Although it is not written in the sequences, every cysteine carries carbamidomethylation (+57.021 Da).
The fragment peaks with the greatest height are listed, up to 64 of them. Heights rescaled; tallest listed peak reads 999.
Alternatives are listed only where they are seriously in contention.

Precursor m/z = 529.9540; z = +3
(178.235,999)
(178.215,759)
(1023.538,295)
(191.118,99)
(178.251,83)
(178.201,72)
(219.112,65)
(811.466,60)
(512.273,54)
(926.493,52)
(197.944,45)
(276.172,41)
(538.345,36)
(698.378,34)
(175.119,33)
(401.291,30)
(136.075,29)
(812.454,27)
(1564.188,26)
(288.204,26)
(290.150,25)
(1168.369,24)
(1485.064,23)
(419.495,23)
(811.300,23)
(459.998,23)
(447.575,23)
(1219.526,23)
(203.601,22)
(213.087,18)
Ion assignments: 175.119 y1; 288.204 y2; 401.291 y3; 538.345 y4; 698.378 y5; 811.466 y6; 926.493 y7; 1023.538 y8; 512.273 y8^2+; 219.112 b2; 290.150 b3; 191.118 a2
Likeliest peptide: FAAFKPDLCHIIR
Confidence: firm
Bond coverage: 10 of 12
Precursor neutral mass: 1586.840 Da

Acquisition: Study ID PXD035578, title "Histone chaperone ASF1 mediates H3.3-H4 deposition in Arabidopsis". Material from Arabidopsis thaliana was analysed. The study asks whether the Arabidopsis histone chaperone ASF1 works with the HIRA (H3.3) or CAF-1 (H3.1) deposition pathway. Immunoprecipitation-mass spectrometry of tagged ASF1A and ASF1B from inflorescences identified interacting proteins, alongside genetic, chromatin and transcriptomic analyses of asf1 mutants. Co-immunoprecipitation of epitope-tagged ASF1 from young inflorescences; urea digestion with Lys-C and trypsin; C18 desalting; 140 min nano-LC gradient on an in-house ReproSil C18 column; Orbitrap Fusion/Lumos MS/MS. Experimental condition: strain: Col-0; method: IP-MS, 140 min gradient, Orbitrap. Digestion: trypsin. Method used for fragmentation: HCD.